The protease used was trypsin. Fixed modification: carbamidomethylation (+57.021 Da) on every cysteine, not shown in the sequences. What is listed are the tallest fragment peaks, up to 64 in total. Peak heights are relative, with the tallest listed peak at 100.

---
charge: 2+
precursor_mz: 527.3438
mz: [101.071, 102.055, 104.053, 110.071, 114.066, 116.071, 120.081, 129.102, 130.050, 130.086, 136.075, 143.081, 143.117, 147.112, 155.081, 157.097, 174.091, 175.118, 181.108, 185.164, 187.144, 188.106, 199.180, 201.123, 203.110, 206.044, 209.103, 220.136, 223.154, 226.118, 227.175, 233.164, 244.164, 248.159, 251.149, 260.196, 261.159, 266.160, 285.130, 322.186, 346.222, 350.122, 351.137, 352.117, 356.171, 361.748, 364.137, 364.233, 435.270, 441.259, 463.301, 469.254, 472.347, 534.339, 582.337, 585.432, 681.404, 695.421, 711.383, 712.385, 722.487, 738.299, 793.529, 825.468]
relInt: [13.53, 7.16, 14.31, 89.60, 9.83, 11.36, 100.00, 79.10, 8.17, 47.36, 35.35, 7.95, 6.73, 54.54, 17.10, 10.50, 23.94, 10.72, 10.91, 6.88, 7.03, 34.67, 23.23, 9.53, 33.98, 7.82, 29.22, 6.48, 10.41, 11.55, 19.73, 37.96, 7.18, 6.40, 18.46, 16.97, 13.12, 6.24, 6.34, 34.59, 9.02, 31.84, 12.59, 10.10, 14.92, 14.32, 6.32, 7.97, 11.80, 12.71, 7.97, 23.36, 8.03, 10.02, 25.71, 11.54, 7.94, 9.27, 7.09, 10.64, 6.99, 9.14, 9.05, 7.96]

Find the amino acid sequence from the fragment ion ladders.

The neutral mass calculated from the precursor m/z 527.3438 and charge 2+ is 1052.673 Da.

y series, C-terminal end first, starting from the mass of water plus a proton (19.018):
y1 147.112: +128.094 = K
y2 260.196: +113.084 = L/I
y4 472.347: +212.151 = a gap, perhaps L/I + V
y5 585.432: +113.085 = L/I
y6 722.487: +137.055 = H
y7 793.529: +71.042 = A
Beyond the last y ion, up to the whole peptide (MH+): 260.15 = a gap, perhaps F + L/I

Beginning at a proton (1.007), read the b ions from the N-terminus:
b2 261.159: +260.152 = a gap, perhaps F + L/I
b4 469.254: +208.095 = a gap, perhaps A + H
b5 582.337: +113.083 = L/I
b6 695.421: +113.084 = L/I
Last b -> MH+ - H2O (whole peptide): 340.25 = residues left unassigned

Between the cleavages of b 695.421 and y 260.196, by the precursor mass: 99.07 = V

Putting the steps together: [260.152]AHLLVLK. This is not a full sequence. Each L may be isoleucine.

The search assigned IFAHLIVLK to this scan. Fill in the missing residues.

IF weighs 260.152, for the gap of 260.152.
The peptide's calculated mass is 1052.675 Da.

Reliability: 99%
Peak labels: 110.07 -> Imm-H | 120.08 -> Imm-F | 129.10 -> y1-H2O | 130.09 -> y1-NH3 | 147.11 -> y1 | 233.16 -> a2 | 260.20 -> y2 | 261.16 -> b2 | 322.19 -> int. AHL | 356.17 -> int. FAH | 361.75 -> y6(2+) | 364.23 -> int. HLI | 435.27 -> int. AHLI | 441.26 -> a4 | 463.30 -> int. HLIV | 469.25 -> b4 | 472.35 -> y4 | 582.34 -> b5 | 585.43 -> y5 | 695.42 -> b6 | 722.49 -> y6 | 793.53 -> y7